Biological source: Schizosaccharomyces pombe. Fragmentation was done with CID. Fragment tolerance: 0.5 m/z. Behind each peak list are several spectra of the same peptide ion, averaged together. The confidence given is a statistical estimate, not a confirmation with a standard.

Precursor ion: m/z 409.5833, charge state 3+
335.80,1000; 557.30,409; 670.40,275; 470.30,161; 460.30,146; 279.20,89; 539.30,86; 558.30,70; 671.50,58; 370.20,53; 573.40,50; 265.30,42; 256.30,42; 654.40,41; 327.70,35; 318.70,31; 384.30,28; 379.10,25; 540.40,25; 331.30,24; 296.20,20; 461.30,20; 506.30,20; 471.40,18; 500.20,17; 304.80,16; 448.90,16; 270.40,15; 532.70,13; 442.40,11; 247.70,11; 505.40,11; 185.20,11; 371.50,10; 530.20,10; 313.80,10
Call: KLDLSPIELAK
ID confidence: high
Modifications: none
Intensity explained: 90%
Residues the ladder does not order: K1-L4, L9-K11
Assigned peaks: {"y6++": 335.80, "b5": 557.30, "y6": 670.40, "b4": 470.30, "y4": 460.30, "b5++": 279.20, "b5-H2O": 539.30, "b5 isotope": 558.30, "y6 isotope": 671.50, "y7-H2O++": 370.20, "y5": 573.40, "b6": 654.40, "b6++": 327.70, "b6-H2O++": 318.70, "b7++": 384.30, "b5-H2O isotope": 540.40, "y3": 331.30, "y4 isotope": 461.30, "b4 isotope": 471.40}